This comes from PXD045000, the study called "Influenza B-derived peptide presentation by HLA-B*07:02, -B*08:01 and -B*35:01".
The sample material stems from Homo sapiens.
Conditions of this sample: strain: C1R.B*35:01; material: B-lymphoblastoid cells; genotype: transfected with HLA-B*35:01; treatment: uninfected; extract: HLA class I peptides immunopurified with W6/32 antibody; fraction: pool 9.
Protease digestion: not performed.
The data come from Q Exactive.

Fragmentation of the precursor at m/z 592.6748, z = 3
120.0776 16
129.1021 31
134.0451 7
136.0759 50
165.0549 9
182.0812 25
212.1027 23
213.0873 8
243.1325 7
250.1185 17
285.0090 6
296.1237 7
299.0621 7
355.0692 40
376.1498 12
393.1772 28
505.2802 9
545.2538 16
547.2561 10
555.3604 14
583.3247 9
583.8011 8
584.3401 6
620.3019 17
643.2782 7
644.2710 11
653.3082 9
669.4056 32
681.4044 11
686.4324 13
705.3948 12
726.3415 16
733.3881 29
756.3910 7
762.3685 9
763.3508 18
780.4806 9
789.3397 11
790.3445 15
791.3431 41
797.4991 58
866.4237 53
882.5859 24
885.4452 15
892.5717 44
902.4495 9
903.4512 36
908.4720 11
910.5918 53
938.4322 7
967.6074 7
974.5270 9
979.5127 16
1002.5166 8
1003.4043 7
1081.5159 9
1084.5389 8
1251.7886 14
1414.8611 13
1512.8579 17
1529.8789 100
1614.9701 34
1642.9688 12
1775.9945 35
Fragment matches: 134.0451 y1+ | 136.0759 immonium Y | 555.3604 b5+ | 653.3082 y5+ | 669.4056 b6+ | 780.4806 b7-NH3+ | 797.4991 b7+ | 866.4237 y8+ | 882.5859 a8+ | 892.5717 b8-H2O+ | 910.5918 b8+ | 967.6074 b9+ | 979.5127 y9+ | 1251.7886 b12+ | 1414.8611 b13+ | 1512.8579 b14-NH3+ | 1529.8789 b14+ | 1614.9701 a15+ | 1642.9688 b15+ | 1775.9945 prec+
Putative peptide: VSRVLNKLGGVKYDID, high, 99%
Elemental formula: C79H134N22O24; Monoisotopic mass: 1774.9941 Da; Mass error: +4.7 ppm; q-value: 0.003; Observed mass: 1775.003 Da; Stretches of unproven order: V1-L5, G10-V11